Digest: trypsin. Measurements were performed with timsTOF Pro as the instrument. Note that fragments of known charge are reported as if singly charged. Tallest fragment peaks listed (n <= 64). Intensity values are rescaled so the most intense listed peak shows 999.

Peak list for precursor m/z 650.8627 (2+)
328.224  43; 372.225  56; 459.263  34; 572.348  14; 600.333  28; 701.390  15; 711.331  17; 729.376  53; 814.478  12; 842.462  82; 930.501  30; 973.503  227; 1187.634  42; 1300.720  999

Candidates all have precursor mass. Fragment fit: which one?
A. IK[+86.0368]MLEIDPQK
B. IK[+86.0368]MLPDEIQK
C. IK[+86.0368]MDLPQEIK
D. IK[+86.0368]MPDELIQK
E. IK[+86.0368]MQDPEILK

IK[+86.0368]MLEIDPQK, listed as A.

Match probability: 0.90
Interpreted peaks: 328.224 is b2; 372.225 is y3; 459.263 is b3; 572.348 is b4; 600.333 is y5; 701.390 is b5; 729.376 is y6; 814.478 is b6; 842.462 is y7; 973.503 is y8; 1187.634 is y9; 1300.720 is precursor